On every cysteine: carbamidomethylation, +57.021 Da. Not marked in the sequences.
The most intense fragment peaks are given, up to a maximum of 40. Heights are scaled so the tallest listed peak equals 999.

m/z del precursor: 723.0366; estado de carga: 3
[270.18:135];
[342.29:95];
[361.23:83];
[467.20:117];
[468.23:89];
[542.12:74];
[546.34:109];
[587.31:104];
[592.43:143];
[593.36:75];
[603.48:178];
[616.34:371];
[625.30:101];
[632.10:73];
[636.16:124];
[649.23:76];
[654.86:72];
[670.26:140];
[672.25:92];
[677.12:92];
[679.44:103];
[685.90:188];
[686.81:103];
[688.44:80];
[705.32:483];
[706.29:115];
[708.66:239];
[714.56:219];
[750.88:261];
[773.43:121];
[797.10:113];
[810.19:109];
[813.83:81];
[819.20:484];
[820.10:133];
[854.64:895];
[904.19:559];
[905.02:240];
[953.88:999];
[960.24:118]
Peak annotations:
ion	m/z
y12++	685.90
y13++	750.88
y15++	854.64
y16++	904.19
y17++	953.88
y17+++	636.16
b3	361.23
y14++ or y7	819.20
Proposed peptide: TCVVAHEALPNRVTERTVD (good, 90%)
Modified residues: only the fixed ones
Chemical formula: C90H151N29O31S
Theoretical neutral mass: 2166.0852 Da
Error: +1.3 ppm
Intensity explained: 45%
Bonds covered: 5 of 18
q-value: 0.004
Residues the ladder does not order: T1-C2, A5-H6, A8-D19

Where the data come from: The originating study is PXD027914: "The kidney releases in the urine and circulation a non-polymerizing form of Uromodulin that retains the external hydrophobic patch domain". The material is from Homo sapiens. Sample details: method: Orbitrap Fusion Lumos, chymotrypsin digest, CID. Proteolysis: chymotrypsin. The technique used to fragment the peptides was CID. Fragments were measured at unit resolution, so match them within 0.5 m/z.